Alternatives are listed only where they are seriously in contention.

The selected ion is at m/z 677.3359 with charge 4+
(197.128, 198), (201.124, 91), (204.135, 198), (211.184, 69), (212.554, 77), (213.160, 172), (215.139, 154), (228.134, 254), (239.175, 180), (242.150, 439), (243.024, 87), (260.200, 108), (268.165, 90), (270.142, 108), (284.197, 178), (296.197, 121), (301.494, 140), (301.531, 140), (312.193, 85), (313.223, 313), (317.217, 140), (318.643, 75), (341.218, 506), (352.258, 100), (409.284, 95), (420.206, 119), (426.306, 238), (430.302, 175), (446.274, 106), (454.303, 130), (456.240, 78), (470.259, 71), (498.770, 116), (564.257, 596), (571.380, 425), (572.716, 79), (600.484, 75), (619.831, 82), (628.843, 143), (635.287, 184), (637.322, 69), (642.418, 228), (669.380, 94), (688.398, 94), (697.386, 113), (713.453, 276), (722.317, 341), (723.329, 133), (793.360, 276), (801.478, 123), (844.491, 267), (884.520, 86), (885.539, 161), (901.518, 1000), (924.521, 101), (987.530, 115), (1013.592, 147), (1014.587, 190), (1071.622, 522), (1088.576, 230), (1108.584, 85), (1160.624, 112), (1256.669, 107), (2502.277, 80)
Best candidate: LVAGIQDLGGAGLSC(+57.02)ATSELASAGSGGMR
Certainty: 0.90
Close rivals: none
Formula: C110H188N34O41S2
Calculated mass: 2705.3113 Da
Explained intensity: 35%
Bond coverage: 11 of 28
Protein match: Phosphoribosylformylglycinamidine synthase subunit PurL (purL, A0ABY6I7X6)
Measured neutral mass: 2705.314 Da
Peak assignments:
m/z 420.206: y4
m/z 564.257: y6
m/z 635.287: y7
m/z 722.317: y8
m/z 793.360: y9
m/z 213.160: b2
m/z 284.197: b3
m/z 341.218: b4
m/z 454.303: b5
m/z 697.386: b7
m/z 924.521: b10
m/z 313.223: a4
m/z 426.306: a5
m/z 228.134: int VAG
m/z 242.150: int AGI
m/z 470.259: int IQDL
Apparently also in the isolation window: IGIGLGMAAPTILK, charge 2, m/z 677.91; its peaks: y5 571.380, y6 642.418, y7 713.453, y8 844.491, y9 901.518, y11 1071.622

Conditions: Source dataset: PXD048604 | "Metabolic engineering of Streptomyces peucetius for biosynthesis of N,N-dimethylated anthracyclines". The biological source of the sample is Streptomyces peucetius subsp. caesius. Digested with trypsin. Peptides were fragmented with HCD and the spectra were recorded on Q Exactive HF.